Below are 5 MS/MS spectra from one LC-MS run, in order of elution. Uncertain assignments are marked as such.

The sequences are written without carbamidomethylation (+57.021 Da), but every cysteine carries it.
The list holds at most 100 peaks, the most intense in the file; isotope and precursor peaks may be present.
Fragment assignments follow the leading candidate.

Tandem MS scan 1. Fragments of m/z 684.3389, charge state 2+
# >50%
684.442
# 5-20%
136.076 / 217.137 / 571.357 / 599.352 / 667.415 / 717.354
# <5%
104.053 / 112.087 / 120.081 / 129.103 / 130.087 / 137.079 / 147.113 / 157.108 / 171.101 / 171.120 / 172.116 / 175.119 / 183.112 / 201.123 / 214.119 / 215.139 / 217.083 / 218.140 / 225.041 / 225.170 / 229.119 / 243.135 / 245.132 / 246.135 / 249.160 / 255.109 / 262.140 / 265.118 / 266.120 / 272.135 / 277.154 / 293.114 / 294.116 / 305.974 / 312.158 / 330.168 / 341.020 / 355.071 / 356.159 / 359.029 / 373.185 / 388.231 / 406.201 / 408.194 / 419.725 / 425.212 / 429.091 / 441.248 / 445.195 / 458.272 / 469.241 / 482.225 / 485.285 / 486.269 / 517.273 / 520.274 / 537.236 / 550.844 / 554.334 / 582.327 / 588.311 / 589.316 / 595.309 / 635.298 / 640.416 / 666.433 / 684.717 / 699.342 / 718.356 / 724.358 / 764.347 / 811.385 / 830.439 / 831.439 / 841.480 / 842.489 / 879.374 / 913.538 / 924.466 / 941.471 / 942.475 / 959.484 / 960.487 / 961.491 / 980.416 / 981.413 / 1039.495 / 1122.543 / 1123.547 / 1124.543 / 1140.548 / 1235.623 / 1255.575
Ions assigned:
* 147.113 = y1+
* 262.140 = y2+
* 482.225 = y4+
* 595.309 = y5+
* 724.358 = y6+
* 811.385 = y7+
* 924.466 = y8+
* 1039.495 = y9+
* 1140.548 = y10+
* 129.103 = y1-H2O+
* 130.087 = y1-NH3+
* 1122.543 = y10-H2O+
* 312.158 = b3-NH3+
* 136.076 = Imm-Y
* 137.079 = Imm-Y isotope
* 1123.547 = y10-H2O+ isotope
* 1124.543 = y10-H2O+ 2nd isotope
Peptide matches:
1) LNTDISELGYDK, secure
Likely interfering peptide: MLYEIEAENVR, charge 2, m/z 683.84; its peaks: y1+ 175.119, b2+ 245.132, y3+ 388.231, b3+ 408.194, y4+ 517.273, b4+ 537.236, y5+ 588.311, y6+ 717.354, y7+ 830.439, y8+ 959.484, y10+ 1235.623

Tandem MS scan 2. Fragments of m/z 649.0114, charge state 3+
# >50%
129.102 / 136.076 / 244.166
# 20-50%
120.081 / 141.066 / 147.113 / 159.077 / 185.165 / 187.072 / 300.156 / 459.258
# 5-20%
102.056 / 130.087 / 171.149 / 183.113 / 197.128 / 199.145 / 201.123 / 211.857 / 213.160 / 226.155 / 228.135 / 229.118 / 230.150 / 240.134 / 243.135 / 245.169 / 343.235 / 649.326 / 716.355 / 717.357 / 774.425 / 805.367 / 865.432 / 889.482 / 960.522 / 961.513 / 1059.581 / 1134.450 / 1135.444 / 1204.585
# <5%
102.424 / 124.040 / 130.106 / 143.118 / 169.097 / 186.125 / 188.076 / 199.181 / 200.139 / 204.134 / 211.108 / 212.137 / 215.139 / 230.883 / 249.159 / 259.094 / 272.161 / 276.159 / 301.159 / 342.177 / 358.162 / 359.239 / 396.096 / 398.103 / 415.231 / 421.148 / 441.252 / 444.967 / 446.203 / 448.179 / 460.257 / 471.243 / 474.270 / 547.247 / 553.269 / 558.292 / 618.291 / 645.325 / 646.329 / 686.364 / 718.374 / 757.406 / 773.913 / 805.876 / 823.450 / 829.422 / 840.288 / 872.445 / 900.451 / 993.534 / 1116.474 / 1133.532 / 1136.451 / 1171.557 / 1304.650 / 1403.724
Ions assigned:
* 147.113 = y1+
* 244.166 = y2+
* 343.235 = y3+
* 889.482 = y8+
* 960.522 = y9+
* 1059.581 = y10+
* 773.913 = y14++
* 823.450 = y15++
* 187.072 = b2+
* 300.156 = b3+
* 129.102 = y1-H2O+
* 130.087 = y1-NH3+
* 226.155 = y2-H2O+
* 872.445 = y8-NH3+
* 159.077 = a2+
* 272.161 = a3+
* 358.162 = int. VEE
* 471.243 = int. EIVE
* 102.056 = Imm-E
* 120.081 = Imm-F
* 130.106 = y1-H2O+ isotope
* 188.076 = b2+ isotope
* 245.169 = y2+ isotope
* 301.159 = b3+ isotope
Peptide matches:
1) GEIVEETKVADFNAVVPK, probable

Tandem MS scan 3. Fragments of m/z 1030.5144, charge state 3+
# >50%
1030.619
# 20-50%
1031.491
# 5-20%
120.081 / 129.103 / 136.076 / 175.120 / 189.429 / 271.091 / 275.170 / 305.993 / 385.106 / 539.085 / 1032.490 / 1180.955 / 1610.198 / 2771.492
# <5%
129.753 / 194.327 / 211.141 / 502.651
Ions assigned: none made
Peptide matches: unidentified

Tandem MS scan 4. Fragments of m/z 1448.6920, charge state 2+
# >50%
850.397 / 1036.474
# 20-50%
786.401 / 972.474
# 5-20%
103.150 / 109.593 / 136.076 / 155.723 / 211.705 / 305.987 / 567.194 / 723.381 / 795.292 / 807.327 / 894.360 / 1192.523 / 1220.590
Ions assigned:
* 850.397 = y8+
* 1036.474 = y9+
* 1220.590 = y11+
* 795.292 = b7+
* 894.360 = b8+
* 1192.523 = b11+
* 972.474 = y9-CH4SO+
* 136.076 = Imm-Y
Peptide matches:
1) DIYACGDVAQVGNISLAIWPSSVEM[Oxidation]GK, uncertain

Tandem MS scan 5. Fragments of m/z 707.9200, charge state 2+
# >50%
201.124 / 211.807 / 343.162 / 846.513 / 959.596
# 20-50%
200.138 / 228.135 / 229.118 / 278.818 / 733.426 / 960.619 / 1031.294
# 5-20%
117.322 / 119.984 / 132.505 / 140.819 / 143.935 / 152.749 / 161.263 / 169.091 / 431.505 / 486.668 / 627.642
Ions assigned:
* 733.426 = y7+
* 846.513 = y8+
* 959.596 = y9+
* 229.118 = b2+
* 343.162 = b3+
* 201.124 = a2+
* 200.138 = int. IN-CO
* 228.135 = int. IN
Peptide matches:
1) DINIIITAIGIMK, probable

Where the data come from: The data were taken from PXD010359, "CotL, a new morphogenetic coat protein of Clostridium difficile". Species of origin: Clostridioides difficile 630. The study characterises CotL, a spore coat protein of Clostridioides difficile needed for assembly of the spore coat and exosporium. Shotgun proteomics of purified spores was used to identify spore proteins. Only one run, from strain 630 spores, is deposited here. The sample: strain: 630; material: spores; extract: total spore proteins, urea 8 M. Enzyme used for proteolysis: trypsin. MS instrument: Q Exactive HF | fragmentation: HCD.